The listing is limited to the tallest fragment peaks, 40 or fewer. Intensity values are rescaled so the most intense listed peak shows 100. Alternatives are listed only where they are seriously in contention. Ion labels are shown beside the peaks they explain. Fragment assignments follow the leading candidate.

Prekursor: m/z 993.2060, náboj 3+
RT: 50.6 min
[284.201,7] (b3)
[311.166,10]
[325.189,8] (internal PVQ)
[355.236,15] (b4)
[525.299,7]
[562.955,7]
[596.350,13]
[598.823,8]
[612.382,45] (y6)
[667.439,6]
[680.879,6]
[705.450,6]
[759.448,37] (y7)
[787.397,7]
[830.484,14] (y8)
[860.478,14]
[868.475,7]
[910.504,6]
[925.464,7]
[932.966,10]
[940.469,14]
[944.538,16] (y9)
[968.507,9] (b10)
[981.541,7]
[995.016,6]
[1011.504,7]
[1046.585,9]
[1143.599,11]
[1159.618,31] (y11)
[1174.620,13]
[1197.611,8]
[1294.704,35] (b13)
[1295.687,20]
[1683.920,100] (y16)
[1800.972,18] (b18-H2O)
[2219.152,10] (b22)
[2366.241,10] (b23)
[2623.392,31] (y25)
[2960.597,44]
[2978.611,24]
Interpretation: AVLAPGTQTENLVPVQTVNTNAFPVAGIR - 90%
PTMs: none
Molecular formula: C132H217N37O41
Error: -2.4 ppm
Intensity explained: 58%
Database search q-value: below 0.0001
Protein: TonB-dependent outer membrane receptor (CCNA_01034, A0A0H3C8G9)
Location: 219-247

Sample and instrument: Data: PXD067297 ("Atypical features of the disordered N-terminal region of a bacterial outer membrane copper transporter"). In terms of species, the sample is from Caulobacter vibrioides NA1000. Sample details: strain: NA1000; medium: PYE. The peptides result from digestion with trypsin. The experiment used timsTOF Pro as its mass spectrometer.